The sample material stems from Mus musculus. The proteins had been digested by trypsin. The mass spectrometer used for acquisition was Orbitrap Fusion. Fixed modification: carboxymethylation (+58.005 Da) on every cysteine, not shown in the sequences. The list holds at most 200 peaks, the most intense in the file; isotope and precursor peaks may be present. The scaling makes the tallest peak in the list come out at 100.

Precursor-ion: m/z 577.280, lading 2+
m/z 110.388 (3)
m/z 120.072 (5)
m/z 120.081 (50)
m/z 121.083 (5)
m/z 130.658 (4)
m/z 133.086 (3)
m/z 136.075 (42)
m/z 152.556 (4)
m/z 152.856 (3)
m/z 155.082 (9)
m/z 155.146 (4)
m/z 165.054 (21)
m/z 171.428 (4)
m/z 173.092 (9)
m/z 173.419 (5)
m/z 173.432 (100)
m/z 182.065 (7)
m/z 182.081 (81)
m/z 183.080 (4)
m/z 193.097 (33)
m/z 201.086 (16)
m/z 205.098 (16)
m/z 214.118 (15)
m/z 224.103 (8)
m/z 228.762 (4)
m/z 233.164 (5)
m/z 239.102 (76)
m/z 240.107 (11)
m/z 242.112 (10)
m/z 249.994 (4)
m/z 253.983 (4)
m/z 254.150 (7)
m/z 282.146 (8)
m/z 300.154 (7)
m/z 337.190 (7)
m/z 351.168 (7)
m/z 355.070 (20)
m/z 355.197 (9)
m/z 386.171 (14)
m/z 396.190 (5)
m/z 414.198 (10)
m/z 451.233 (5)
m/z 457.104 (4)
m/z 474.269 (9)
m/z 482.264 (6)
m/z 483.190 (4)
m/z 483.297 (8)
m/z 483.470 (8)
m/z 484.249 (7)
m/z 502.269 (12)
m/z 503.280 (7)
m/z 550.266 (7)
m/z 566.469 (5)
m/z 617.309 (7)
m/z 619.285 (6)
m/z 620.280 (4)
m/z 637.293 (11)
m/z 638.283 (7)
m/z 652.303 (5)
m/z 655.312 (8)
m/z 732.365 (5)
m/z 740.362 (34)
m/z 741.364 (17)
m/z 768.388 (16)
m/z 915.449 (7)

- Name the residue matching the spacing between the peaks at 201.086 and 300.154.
  The separation is 99.068, consistent with valine (V) at residue mass 99.068.

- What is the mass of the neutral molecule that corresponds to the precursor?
  The m/z less the proton mass (1.00728), all multiplied by 2, is 1152.545 Da.

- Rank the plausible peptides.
  EAVNPGSLFGY
Match confidence: 99%
Other contenders: nothing close

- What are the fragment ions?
  120.081 imm F; 121.083 imm F isotope; 136.075 imm Y; 155.082 int(PG); 173.092 a2; 182.081 y1; 183.080 b2-18; 201.086 b2; 205.098 int(FG); 214.118 int(VN); 224.103 int(PGS-18); 239.102 y2; 240.107 y2 isotope; 242.112 int(PGS); 282.146 b3-18; 300.154 b3; 355.197 int(PGSL); 386.171 y3; 396.190 b4-18; 414.198 b4; 502.269 int(PGSLF); 550.266 b6-18; 637.293 b7-18; 638.283 b7-17; 655.312 b7; 740.362 y7; 741.364 y7 isotope; 768.388 b8; 915.449 b9

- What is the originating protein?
  Integrin alpha-3 (Itga3, Q62470), residues 44 to 54 (not unique: other genes encoding it, 1).

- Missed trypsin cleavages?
  It has none.

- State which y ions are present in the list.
  y1, y2, y3 and y7.